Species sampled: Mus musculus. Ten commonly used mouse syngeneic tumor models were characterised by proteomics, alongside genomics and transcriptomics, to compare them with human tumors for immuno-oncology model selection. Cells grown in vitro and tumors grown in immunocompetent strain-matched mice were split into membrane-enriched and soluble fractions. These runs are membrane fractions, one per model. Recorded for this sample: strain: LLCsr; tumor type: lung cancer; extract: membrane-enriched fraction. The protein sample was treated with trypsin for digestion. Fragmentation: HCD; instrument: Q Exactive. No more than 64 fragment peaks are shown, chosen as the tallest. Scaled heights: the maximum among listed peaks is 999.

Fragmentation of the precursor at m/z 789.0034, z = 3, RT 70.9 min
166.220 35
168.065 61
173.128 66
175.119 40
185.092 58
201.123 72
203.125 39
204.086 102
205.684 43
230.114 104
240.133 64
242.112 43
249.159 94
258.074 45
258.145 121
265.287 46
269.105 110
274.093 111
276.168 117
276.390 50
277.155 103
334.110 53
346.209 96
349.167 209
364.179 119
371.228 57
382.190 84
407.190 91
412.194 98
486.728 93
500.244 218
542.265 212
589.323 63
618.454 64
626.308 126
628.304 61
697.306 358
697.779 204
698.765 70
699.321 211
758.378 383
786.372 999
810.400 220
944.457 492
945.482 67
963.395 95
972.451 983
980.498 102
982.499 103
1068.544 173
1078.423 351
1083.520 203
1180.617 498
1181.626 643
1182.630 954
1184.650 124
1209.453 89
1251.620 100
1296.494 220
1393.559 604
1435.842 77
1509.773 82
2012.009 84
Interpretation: RVEDQSAWPSMDDDEEEAGAK (confidence 90%)
Molecular formula: C96H145N27O41S
Calculated monoisotopic mass: 2363.9812 Da
Precursor mass error: +3.0 ppm
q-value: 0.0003
Protein match: Transmembrane protein 115 (Tmem115, Q9WUH1)
Residues: 297-317
Marked peaks: b7 (786.372) | b8 (972.451) | y13 (1393.559) | a8 (944.457) | a7 (758.378) | y10 (1078.423) | y12 (1296.494) | b4 (500.244) | b6-H2O++ (349.167) | y3-NH3 (258.145) | y4 (346.209) | y9 (963.395) | b8++ (486.728) | y11 (1209.453) | y2-NH3 (201.123) | b5 (628.304) | b4-NH3++ (242.112)